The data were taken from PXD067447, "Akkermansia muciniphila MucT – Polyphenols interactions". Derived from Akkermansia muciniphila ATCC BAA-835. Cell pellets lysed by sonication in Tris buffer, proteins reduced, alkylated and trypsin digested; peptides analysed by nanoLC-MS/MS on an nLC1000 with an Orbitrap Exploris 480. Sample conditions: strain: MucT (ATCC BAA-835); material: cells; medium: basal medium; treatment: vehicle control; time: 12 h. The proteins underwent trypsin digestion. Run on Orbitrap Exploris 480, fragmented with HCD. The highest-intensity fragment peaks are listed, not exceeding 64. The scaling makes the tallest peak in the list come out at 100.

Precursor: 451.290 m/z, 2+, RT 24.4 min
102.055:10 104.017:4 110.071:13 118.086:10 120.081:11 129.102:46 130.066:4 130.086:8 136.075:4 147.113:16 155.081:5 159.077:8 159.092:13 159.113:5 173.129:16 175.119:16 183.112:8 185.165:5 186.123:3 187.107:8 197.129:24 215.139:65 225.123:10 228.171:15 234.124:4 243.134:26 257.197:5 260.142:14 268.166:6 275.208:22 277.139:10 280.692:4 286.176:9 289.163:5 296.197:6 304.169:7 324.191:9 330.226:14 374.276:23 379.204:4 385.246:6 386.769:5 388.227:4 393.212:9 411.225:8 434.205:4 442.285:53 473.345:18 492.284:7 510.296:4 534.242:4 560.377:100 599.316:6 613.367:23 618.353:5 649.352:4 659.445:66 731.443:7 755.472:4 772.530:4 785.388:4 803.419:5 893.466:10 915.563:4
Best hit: ELVSVVKK
Assignment confidence: secure
Also possible: none
Modifications: none; Chemical formula: C41H76N10O12; Calculated monoisotopic mass: 900.5644 Da; Matched intensity: 66%; Protein match: Uncharacterized protein (Amuc_1099, B2UR40); Observed mass: 900.565 Da; Peptide ends: one end was not made by the enzyme
Ions assigned: 147.113 = y1; 275.208 = y2; 374.276 = y3; 473.345 = y4; 560.377 = y5; 280.692 = y5²⁺; 659.445 = y6; 330.226 = y6²⁺; 772.530 = y7; 386.769 = y7²⁺; 243.134 = b2; 755.472 = b7; 129.102 = y1-H2O; 130.086 = y1-NH3; 257.197 = y2-H2O; 225.123 = b2-H2O; 324.191 = b3-H2O; 411.225 = b4-H2O; 510.296 = b5-H2O; 102.055 = a1; 215.139 = a2; 442.285 = parent-H2O²⁺; 159.113 = int VS-CO; 187.107 = int VS; 228.171 = int VK; 268.166 = int VSV-H2O; 286.176 = int VSV; 385.246 = int VSVV